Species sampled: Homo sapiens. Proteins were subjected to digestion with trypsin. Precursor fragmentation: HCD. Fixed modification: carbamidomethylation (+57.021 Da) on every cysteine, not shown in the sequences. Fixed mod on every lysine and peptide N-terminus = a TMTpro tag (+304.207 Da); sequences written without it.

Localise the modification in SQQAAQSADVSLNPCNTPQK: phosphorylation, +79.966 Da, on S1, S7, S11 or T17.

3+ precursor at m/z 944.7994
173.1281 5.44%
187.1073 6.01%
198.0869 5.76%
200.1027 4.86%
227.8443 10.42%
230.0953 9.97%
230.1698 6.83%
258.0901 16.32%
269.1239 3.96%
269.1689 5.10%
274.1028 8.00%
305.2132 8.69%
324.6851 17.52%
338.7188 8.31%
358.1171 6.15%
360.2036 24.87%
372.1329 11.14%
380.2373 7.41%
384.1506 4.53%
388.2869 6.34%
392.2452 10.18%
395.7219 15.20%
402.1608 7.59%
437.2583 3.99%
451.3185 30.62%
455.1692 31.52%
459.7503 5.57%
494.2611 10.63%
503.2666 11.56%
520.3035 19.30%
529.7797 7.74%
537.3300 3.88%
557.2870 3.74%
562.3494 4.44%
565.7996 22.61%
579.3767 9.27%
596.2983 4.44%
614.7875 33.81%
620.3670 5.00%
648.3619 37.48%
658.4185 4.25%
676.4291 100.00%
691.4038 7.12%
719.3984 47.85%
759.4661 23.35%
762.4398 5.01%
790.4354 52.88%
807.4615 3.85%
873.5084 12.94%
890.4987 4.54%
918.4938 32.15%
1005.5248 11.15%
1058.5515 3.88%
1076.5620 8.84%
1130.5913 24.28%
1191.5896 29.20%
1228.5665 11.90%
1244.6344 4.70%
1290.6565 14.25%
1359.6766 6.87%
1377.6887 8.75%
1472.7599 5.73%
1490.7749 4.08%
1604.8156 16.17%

ion(s): y7^2+ at 614.7875, y7 at 1228.5665 and b13 at 1604.8156 | fits: T17 | does not fit: S11. There is a fit between y7^2+ at 614.7875, b9 at 1191.5896 and b13 at 1604.8156 and T17, and none between y7^2+ at 614.7875, b9 at 1191.5896 and b13 at 1604.8156 and S7. Take b3 at 648.3619, b4 at 719.3984 and b5 at 790.4354: this evidence fits T17 and not S1. T17 carries the modification: SQQAAQSADVSLNPCNT[Phospho]PQK.

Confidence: firm, 99%
Explained peaks: 187.11 -> int VS; 200.10 -> int QA; 230.10 -> int PC-CO; 258.09 -> int PC; 274.10 -> int SAD; 305.21 -> tag ion; 338.72 -> y3^2+; 372.13 -> int NPC; 380.24 -> y4-H3PO4^2+; 392.25 -> b1; 402.16 -> int QSAD; 437.26 -> y5-H3PO4^2+; 451.32 -> y1; 520.30 -> b2; 562.35 -> y2-NH3; 565.80 -> y7-H3PO4^2+; 579.38 -> y2; 614.79 -> y7^2+; 620.37 -> a3; 648.36 -> b3; 658.42 -> y3-H2O; 676.43 -> y3; 691.40 -> a4; 719.40 -> b4; 759.47 -> y4-H3PO4; 762.44 -> a5; 790.44 -> b5; 873.51 -> y5-H3PO4; 890.50 -> a6; 918.49 -> b6; 1005.52 -> b7; 1058.55 -> b8-H2O; 1076.56 -> b8; 1130.59 -> y7-H3PO4; 1191.59 -> b9; 1228.57 -> y7; 1244.63 -> y8-H3PO4; 1290.66 -> b10; 1359.68 -> b11-H2O; 1377.69 -> b11; 1472.76 -> b12-H2O; 1490.77 -> b12; 1604.82 -> b13